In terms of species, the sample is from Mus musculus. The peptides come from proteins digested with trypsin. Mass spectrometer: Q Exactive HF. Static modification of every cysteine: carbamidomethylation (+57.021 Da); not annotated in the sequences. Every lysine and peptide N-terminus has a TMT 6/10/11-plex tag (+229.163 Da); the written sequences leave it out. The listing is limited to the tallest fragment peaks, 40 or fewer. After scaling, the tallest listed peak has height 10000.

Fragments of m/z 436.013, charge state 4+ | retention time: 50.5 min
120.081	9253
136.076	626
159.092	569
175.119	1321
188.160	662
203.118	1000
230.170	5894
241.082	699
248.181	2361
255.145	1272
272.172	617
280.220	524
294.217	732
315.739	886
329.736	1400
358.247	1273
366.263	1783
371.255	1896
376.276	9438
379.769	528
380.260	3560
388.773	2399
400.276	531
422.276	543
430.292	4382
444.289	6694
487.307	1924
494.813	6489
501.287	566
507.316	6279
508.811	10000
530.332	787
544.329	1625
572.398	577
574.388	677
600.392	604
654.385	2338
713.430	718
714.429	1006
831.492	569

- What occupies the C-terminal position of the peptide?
  K, lysine.

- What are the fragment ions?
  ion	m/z
y1 +K	376.276
y2 +M	507.316
y3 +F	654.385
b1++ +K	294.217
b2++ +A	329.736
b3++ +T	380.260
b4++ +Q	444.289
b5++ +E	508.811
b6++ +A	544.329
b3-H2O++	371.255
immonium F	120.081
cleaved tag	230.170

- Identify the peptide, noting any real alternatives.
  KATQEAFMK
Confidence in the match: confident